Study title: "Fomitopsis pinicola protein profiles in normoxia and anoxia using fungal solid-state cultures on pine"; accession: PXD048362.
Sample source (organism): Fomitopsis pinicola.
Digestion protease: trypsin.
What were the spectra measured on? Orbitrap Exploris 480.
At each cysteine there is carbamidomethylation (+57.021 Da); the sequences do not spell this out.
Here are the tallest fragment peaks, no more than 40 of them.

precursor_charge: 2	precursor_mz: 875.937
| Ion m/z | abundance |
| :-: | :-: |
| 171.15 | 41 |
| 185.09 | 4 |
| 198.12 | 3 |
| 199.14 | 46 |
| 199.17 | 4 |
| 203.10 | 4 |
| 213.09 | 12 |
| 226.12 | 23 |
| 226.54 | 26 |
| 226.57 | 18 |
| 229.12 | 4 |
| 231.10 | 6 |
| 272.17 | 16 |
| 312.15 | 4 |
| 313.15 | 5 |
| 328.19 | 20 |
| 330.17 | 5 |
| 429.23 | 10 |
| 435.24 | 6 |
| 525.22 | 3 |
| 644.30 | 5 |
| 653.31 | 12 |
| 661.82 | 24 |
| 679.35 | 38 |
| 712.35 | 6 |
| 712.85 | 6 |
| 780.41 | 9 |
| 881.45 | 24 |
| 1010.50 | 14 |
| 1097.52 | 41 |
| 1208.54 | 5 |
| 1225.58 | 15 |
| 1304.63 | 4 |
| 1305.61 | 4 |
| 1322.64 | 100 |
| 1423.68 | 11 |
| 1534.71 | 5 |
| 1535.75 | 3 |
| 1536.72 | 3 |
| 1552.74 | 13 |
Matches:
1. VVETPQSETTPFYPR, 0.99
Formula: C79H119N19O26
Explained intensity: 90%
Cleavages seen: 11 of 14
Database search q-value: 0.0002
Order not shown by the fragments: P11-F12, P14-R15
Fragment matches: a2 at 171.15, TT-H2O internal at 185.09, PQ-CO internal at 198.12, b2 at 199.14, TT internal at 203.10, ET-H2O internal at 213.09, PQ internal at 226.12, VE internal at 229.12, ET internal at 231.10, y2 at 272.17, VET-H2O internal at 312.15, PQS internal at 313.15, b3 at 328.19, VET internal at 330.17, b4 at 429.23, y3 at 435.24, y11-NH3++ at 653.31, y11++ at 661.82, y5 at 679.35, y12++ at 712.35, y12++ isotope at 712.85, y6 at 780.41, y7 at 881.45, y8 at 1010.50, y9 at 1097.52, y10-NH3 at 1208.54, y10 at 1225.58, y11-H2O at 1304.63, y11-NH3 at 1305.61, y11 at 1322.64, y12 at 1423.68, y13-H2O at 1534.71, y13 at 1552.74